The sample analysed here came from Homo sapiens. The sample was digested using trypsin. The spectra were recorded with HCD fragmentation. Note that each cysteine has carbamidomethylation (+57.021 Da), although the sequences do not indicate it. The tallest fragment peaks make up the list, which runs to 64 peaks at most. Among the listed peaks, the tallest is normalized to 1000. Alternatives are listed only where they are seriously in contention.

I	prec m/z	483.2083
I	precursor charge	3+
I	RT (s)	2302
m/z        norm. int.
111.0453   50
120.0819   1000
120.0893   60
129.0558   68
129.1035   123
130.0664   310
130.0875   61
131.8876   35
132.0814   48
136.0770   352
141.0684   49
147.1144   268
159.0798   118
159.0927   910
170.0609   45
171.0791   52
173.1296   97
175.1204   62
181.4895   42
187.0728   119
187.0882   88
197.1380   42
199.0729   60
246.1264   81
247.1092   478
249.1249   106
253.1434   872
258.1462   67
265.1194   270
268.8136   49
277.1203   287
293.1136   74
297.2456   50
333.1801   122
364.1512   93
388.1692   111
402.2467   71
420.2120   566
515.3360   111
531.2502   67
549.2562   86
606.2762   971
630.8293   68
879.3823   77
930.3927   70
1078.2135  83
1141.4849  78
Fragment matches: 120.0819 immonium F | 129.1035 y1-H2O+ | 130.0664 y2-NH3++ | 130.0875 y1-NH3+ | 136.0770 immonium Y | 147.1144 y1+ | 159.0927 immonium W | 187.0728 int GE | 249.1249 int FE-CO | 258.1462 y2-H2O+ | 265.1194 a2+ | 277.1203 int FE | 293.1136 b2+ | 333.1801 y3+ | 364.1512 int FES | 388.1692 y7-NH3++ | 420.2120 y4+ | 531.2502 y5-H2O+ | 549.2562 y5+ | 606.2762 y6+ | 879.3823 y8+
First choice: EYFESWGESGEK
Assignment confidence: almost certain, 99%
Mods: none | Intensity explained: 67% | Organism: Homo sapiens | Measured neutral mass: 1446.603 Da | Residues the ladder does not order: E1-Y2, F3-E4, S5-W6, G10-E11